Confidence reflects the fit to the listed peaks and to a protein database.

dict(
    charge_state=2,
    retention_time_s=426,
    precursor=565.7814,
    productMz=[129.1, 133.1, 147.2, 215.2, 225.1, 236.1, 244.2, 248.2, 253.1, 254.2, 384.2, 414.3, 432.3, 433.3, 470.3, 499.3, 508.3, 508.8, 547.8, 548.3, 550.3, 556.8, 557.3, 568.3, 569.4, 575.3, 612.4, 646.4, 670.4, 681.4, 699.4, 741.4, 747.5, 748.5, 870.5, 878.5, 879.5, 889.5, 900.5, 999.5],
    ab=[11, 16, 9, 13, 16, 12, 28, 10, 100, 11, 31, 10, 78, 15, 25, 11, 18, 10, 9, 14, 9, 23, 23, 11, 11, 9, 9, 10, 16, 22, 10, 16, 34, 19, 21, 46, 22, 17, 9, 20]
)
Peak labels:
b2: 253.1
y4: 432.3
y8: 878.5
y7: 747.5
b3: 384.2
p-H2O++: 556.8
y8 13C: 879.5
b6-H2O: 681.4
y7 13C: 748.5
y9++: 508.3
a2: 225.1
y4 13C: 433.3
b5-H2O: 568.3
y1-H2O: 129.1
y2: 248.2
y6: 646.4
y4-H2O: 414.3
b6: 699.4
y1: 147.2
Ranked matches:
* DHMTTIPSTK, 0.99
Modified residues: none
Molecular formula: C47H79N13O17S
Calculated monoisotopic mass: 1129.5438 Da
Bonds covered: 7 of 9
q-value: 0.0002
Organism: Nitrosopumilus maritimus
Observed mass: 1129.548 Da

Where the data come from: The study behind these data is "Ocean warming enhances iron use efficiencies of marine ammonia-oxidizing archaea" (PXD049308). Sample species: Nitrosopumilus maritimus SCM1. Sample details: strain: SCM1; material: whole cells; medium: trace metal clean medium with 1 mM ammonia. The sample was digested using trypsin. Note that the instrument was Orbitrap Fusion. Low-resolution MS/MS; allow 0.5 m/z on fragment masses.